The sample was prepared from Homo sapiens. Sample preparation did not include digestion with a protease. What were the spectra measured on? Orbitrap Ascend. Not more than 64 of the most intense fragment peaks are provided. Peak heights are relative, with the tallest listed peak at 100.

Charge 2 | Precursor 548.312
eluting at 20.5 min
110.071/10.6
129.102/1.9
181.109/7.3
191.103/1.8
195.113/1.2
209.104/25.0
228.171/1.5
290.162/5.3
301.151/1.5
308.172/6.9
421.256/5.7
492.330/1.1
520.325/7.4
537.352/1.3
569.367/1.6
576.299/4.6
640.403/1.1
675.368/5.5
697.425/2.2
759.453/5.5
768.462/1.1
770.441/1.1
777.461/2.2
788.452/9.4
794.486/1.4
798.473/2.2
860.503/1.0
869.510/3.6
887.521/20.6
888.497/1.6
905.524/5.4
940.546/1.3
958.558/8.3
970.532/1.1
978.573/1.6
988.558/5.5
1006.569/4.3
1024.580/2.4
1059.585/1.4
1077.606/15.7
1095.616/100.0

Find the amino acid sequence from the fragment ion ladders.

For precursor m/z 548.312 and charge 2+: neutral mass 1094.609 Da.

Take water plus a proton (19.018) as the start and read the y series from the C-terminus:
y2 191.103: +172.085 = possibly A + T
y? 576.299: +385.196 = a gap, left open
y? 675.368: +99.069 = V
y? 788.452: +113.084 = L/I
y? 887.521: +99.069 = V
y? 958.558: +71.037 = A
What remains between the final y ion and the whole peptide (MH+)? 137.06 = H

From the N-terminus, the b series, with one proton (1.007) as its origin:
b2 209.104: +208.097 = possibly A + H
b3 308.172: +99.068 = V
b4 421.256: +113.084 = L/I
b5 520.325: +99.069 = V
b7 777.461: +257.136 = possibly A + W, or E + K, or R + T
b8 905.524: +128.063 = Q
b9 1006.569: +101.045 = T
The whole peptide (MH+ - H2O) lies 71.04 above the last b ion, matching A

Combined: HAVLV{257.136}QTA. These steps give only the mass of each gap. Mass does not tell L from I, so L stands for either.

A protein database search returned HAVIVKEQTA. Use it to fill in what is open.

257.136 Da is KE, whose residues add up to 257.138.
The peptide's calculated mass is 1094.608 Da.

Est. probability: 99%
Peaks accounted for:
immonium H 110.07
a2 181.11
y2 191.10
b2 209.10
int VK 228.17
b3-H2O 290.16
y3-H2O 301.15
b3 308.17
b4 421.26
a5 492.33
b5 520.33
y5 576.30
y6 675.37
b7-H2O 759.45
y7-H2O 770.44
b7 777.46
y7 788.45
y8-H2O 869.51
y8 887.52
b8-NH3 888.50
b8 905.52
y9-H2O 940.55
y9 958.56
a9 978.57
b9-H2O 988.56
b9 1006.57
p 1095.62